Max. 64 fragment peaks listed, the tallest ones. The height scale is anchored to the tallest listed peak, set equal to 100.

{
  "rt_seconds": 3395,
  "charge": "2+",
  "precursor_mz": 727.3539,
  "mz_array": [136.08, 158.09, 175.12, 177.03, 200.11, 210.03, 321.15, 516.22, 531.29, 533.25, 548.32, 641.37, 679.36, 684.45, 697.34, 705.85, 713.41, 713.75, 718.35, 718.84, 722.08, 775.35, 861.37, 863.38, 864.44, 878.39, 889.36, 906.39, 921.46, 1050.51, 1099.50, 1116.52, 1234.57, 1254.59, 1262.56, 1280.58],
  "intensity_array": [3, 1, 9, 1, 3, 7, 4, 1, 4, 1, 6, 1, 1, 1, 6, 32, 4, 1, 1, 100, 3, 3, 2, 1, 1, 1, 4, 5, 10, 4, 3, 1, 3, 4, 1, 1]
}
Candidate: [Carbamyl]-RGFEGGQMPLYR [0.90]
PTMs: carbamylation on the N-terminus; Elemental formula: C63H96N20O18S; Calculated mass: 1452.6932 Da; Mass error: +0.0 ppm; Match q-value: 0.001
Explained peaks:
| m/z | ion |
|---|---|
| 136.08 | imm Y |
| 158.09 | y1-17 |
| 175.12 | y1 |
| 200.11 | b1 |
| 321.15 | y2-17 |
| 516.22 | b4-17 |
| 531.29 | y4-17 |
| 533.25 | b4 |
| 548.32 | y4 |
| 679.36 | y5 |
| 718.35 | p-18^2 |
| 718.84 | p-17^2 |
| 775.35 | b7 |
| 864.44 | y7 |
| 878.39 | a8 |
| 889.36 | b8-17 |
| 906.39 | b8 |
| 921.46 | y8 |
| 1050.51 | y9 |
| 1099.50 | b10-17 |
| 1116.52 | b10 |
| 1254.59 | y11 |
| 1262.56 | b11-17 |

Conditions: Proteolysis: trypsin. The measurements were made on Q Exactive Plus.